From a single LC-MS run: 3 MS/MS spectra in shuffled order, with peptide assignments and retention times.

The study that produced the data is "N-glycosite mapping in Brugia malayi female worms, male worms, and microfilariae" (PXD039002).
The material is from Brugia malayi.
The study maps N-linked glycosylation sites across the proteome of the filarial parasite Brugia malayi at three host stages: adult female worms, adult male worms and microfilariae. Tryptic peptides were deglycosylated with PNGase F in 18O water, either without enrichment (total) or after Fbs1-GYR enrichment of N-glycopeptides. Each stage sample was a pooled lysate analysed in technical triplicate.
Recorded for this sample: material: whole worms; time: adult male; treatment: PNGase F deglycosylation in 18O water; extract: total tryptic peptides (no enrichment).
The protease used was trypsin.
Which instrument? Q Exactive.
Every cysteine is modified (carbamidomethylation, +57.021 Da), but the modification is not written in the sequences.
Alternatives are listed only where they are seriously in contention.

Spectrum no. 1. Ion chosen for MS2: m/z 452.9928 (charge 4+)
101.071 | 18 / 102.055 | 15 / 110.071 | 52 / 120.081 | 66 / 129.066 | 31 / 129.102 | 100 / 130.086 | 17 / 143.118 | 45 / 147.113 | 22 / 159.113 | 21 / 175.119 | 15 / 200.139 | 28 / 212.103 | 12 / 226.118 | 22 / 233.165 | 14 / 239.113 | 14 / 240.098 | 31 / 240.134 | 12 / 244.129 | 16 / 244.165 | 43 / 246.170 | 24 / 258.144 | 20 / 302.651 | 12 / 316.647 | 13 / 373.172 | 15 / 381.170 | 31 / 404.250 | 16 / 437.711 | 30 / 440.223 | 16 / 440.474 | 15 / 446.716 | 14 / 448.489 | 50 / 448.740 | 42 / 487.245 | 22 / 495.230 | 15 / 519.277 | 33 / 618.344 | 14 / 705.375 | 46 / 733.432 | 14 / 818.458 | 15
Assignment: QQQQHELVISVDKEK (secure, 99%)
What each peak is:
101.071 | 18 a1 / 102.055 | 15 imm E / 110.071 | 52 imm H / 120.081 | 66 ? / 129.066 | 31 ? / 129.102 | 100 y1-H2O / 130.086 | 17 y1-NH3 / 143.118 | 45 ? / 147.113 | 22 y1 / 159.113 | 21 ? / 175.119 | 15 ? / 200.139 | 28 ? / 212.103 | 12 ? / 226.118 | 22 ? / 233.165 | 14 ? / 239.113 | 14 b2-H2O / 240.098 | 31 b2-NH3 / 240.134 | 12 ? / 244.129 | 16 internal DK / 244.165 | 43 ? / 246.170 | 24 ? / 258.144 | 20 y2-H2O / 302.651 | 12 ? / 316.647 | 13 b5-H2O²⁺ / 373.172 | 15 internal DKE / 381.170 | 31 b6-H2O²⁺ / 404.250 | 16 y3 / 437.711 | 30 b7-H2O²⁺ / 440.223 | 16 ? / 440.474 | 15 ? / 446.716 | 14 b7²⁺ / 448.489 | 50 precursor-H2O⁴⁺ / 448.740 | 42 precursor-NH3⁴⁺ / 487.245 | 22 b8-H2O²⁺ / 495.230 | 15 b4-H2O / 519.277 | 33 y4 / 618.344 | 14 y5 / 705.375 | 46 y6 / 733.432 | 14 ? / 818.458 | 15 y7
RT: 145.6 min

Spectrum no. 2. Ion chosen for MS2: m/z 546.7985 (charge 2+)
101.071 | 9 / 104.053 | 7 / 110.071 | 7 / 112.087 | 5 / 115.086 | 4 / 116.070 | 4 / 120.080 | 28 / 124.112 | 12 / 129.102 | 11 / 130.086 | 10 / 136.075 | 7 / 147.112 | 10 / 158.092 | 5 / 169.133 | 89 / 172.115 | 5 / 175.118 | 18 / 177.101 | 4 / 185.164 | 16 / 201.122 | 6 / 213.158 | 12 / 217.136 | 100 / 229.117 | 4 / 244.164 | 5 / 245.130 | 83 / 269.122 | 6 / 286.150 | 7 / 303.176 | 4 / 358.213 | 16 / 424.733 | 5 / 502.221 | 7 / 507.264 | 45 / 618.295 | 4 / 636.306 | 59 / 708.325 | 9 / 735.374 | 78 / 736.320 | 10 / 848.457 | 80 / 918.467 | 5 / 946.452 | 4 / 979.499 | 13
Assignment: LMIVEGFQR (secure, 99%)
What each peak is:
101.071 | 9 imm Q / 104.053 | 7 imm M / 110.071 | 7 ? / 112.087 | 5 imm R-NH3 / 115.086 | 4 ? / 116.070 | 4 ? / 120.080 | 28 imm F / 124.112 | 12 ? / 129.102 | 11 ? / 130.086 | 10 ? / 136.075 | 7 ? / 147.112 | 10 ? / 158.092 | 5 y1-NH3 / 169.133 | 89 ? / 172.115 | 5 ? / 175.118 | 18 y1 / 177.101 | 4 ? / 185.164 | 16 internal IV-CO / 201.122 | 6 internal VE-CO / 213.158 | 12 internal IV / 217.136 | 100 a2 / 229.117 | 4 internal VE / 244.164 | 5 ? / 245.130 | 83 b2 / 269.122 | 6 ? / 286.150 | 7 y2-NH3 / 303.176 | 4 y2 / 358.213 | 16 b3 / 424.733 | 5 y7²⁺ / 502.221 | 7 ? / 507.264 | 45 y4 / 618.295 | 4 y5-H2O / 636.306 | 59 y5 / 708.325 | 9 ? / 735.374 | 78 y6 / 736.320 | 10 ? / 848.457 | 80 y7 / 918.467 | 5 b8 / 946.452 | 4 ? / 979.499 | 13 y8
RT: 138.6 min

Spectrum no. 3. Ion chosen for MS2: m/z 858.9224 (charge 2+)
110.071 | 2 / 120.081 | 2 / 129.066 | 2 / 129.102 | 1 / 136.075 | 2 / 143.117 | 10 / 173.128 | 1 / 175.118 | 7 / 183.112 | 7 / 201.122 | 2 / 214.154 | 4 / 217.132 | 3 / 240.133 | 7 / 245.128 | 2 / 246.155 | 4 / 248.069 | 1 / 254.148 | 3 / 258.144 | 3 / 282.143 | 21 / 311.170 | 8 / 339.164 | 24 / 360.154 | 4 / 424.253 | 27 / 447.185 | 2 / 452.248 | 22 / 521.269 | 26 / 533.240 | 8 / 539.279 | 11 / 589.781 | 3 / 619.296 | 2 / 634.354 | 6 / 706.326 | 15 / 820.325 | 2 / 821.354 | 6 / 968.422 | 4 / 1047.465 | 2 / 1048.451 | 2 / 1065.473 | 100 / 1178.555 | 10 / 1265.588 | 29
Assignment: [-17.0265]-QVAGISLPFDSCNVAR (secure, 99%)
What each peak is:
110.071 | 2 ? / 120.081 | 2 imm F / 129.066 | 2 internal AG / 129.102 | 1 ? / 136.075 | 2 ? / 143.117 | 10 ? / 173.128 | 1 internal IS-CO / 175.118 | 7 y1 / 183.112 | 7 a2 / 201.122 | 2 internal IS / 214.154 | 4 ? / 217.132 | 3 internal PF-CO / 240.133 | 7 internal GIS-H2O / 245.128 | 2 internal PF / 246.155 | 4 y2 / 248.069 | 1 internal SC / 254.148 | 3 a3 / 258.144 | 3 internal GIS / 282.143 | 21 b3 / 311.170 | 8 a4 / 339.164 | 24 b4 / 360.154 | 4 internal PFD / 424.253 | 27 a5 / 447.185 | 2 internal PFDS / 452.248 | 22 b5 / 521.269 | 26 b6-H2O / 533.240 | 8 y9²⁺ / 539.279 | 11 b6 / 589.781 | 3 y10²⁺ / 619.296 | 2 y5 / 634.354 | 6 b7-H2O / 706.326 | 15 y6 / 820.325 | 2 ? / 821.354 | 6 y7 / 968.422 | 4 y8 / 1047.465 | 2 y9-H2O / 1048.451 | 2 y9-NH3 / 1065.473 | 100 y9 / 1178.555 | 10 y10 / 1265.588 | 29 y11
RT: 135.1 min